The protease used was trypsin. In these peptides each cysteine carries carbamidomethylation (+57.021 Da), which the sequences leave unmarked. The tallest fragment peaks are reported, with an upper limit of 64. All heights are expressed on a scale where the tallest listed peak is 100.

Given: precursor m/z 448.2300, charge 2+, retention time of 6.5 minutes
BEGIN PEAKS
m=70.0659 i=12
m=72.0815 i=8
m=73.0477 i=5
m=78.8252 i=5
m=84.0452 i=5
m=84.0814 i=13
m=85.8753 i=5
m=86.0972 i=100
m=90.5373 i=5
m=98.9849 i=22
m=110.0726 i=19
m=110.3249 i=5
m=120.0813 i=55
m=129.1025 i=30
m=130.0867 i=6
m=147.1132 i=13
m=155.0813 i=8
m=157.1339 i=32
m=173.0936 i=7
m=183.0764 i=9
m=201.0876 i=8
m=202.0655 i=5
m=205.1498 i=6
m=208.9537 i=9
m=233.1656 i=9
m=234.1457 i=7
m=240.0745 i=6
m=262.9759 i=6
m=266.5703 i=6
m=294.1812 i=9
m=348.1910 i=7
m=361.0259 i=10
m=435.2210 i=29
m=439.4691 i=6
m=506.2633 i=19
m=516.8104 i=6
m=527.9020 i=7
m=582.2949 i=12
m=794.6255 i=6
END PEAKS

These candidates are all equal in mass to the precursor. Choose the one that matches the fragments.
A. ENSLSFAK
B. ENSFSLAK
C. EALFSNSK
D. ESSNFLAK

Pick C, EALFSNSK.

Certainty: high, 99%
Peak labels:
86.0972 immonium L/I
120.0813 immonium F
129.1025 y1-H2O
435.2210 y4
84.0814 immonium K-NH3
147.1132 y1
582.2949 y5
183.0764 b2-H2O
201.0876 b2
173.0936 a2
348.1910 y3
234.1457 y2
130.0867 y1-NH3
84.0452 immonium E-H2O